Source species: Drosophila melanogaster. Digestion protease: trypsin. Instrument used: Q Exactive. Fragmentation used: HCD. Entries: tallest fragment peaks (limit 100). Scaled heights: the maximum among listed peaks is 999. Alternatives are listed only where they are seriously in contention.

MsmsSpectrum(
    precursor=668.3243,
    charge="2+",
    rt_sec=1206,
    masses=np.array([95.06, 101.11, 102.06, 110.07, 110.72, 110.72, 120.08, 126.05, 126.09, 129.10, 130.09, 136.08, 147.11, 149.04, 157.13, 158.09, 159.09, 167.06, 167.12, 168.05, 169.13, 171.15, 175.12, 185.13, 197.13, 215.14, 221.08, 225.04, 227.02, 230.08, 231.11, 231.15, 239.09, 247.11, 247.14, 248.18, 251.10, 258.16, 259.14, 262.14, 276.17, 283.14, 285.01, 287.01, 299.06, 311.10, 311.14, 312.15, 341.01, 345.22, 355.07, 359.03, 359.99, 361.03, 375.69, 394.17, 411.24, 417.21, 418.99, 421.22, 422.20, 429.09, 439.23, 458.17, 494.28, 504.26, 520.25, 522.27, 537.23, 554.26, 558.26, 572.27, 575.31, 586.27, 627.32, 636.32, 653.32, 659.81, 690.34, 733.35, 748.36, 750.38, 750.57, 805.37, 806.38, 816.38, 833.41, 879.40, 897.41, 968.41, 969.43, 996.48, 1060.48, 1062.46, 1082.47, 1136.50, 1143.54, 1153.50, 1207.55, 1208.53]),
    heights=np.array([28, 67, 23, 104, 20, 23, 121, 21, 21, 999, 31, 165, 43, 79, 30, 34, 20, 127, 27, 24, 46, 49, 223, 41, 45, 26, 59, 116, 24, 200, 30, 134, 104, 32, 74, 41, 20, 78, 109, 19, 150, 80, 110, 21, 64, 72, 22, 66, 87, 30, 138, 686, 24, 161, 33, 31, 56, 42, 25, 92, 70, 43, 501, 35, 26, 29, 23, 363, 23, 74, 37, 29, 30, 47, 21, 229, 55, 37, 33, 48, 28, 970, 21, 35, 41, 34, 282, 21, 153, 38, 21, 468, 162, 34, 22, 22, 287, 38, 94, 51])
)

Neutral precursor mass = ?
1334.634 Da, which is the difference m/z − 1.00728 multiplied by 2.

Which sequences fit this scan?
KFYM[Oxidation]PVDYTR (99%)

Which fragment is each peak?
101.11 [a1], 120.08 [imm. F], 136.08 [imm. Y], 158.09 [y1-NH3], 175.12 [y1], 248.18 [a2], 258.16 [b2-H2O], 259.14 [b2-NH3], 276.17 [b2], 312.15 [int. PVD], 375.69 [y6^2+], 411.24 [a3], 421.22 [b3-H2O], 422.20 [b3-NH3], 439.23 [b3], 458.17 [int. FYM[Oxidation]], 522.27 [b4-CH4SO], 537.23 [y4-NH3], 554.26 [y4], 586.27 [b4], 636.32 [parent-CH4SO^2+], 653.32 [y5], 659.81 [parent-NH3^2+], 733.35 [y6-NH3], 750.38 [y6], 833.41 [y7-CH4SO], 879.40 [b7-H2O], 897.41 [b7], 996.48 [y8-CH4SO], 1060.48 [b8], 1143.54 [y9-CH4SO], 1207.55 [y9]

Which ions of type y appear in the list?
y1, y4, y5, y6 and y9.